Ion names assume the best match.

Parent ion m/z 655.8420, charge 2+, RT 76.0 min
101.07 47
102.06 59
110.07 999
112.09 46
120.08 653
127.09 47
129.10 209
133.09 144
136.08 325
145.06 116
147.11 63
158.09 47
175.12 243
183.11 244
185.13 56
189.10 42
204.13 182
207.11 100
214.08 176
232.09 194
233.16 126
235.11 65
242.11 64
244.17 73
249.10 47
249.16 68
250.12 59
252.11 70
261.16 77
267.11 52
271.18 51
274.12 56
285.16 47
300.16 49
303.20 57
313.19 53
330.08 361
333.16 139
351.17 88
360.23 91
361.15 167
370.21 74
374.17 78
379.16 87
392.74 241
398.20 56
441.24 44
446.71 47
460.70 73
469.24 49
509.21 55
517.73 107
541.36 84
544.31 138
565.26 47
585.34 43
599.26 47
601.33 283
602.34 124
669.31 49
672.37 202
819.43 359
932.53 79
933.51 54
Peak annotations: 120.08 imm(F), 819.43 y9, 601.33 y7, 129.10 y1-H2O, 672.37 y8, 232.09 b3, 204.13 y2, 214.08 b3-H2O, 361.15 b4-H2O, 544.31 y6, 145.06 b2, 360.23 y4, 351.17 a4, 379.16 b4, 932.53 y10, 242.11 internal GPS, 147.11 y1, 303.20 y3, 398.20 internal PSGVG
Leading candidate: SGSFIFAGPSGVGK
ID confidence: 0.99
Chemical formula: C60H91N15O18 | Backbone bonds with an ion: 11 of 13 | Protein match: ATP-dependent Clp protease ATP-binding subunit ClpC1 (clpC1, A0R574) | Location: 546-559 | Species: Mycolicibacterium smegmatis | Neutral mass: 1309.669 Da | Termini: one end was not made by the enzyme | Order taken from the database: S1-G2, P9-S10

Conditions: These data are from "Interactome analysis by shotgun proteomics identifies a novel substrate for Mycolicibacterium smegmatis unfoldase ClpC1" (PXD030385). The sample originates from Mycolicibacterium smegmatis MC2 155. Experimental condition: strain: MC2155; treatment: anti-FLAG co-immunoprecipitation. Enzyme: trypsin. MS used: Q Exactive.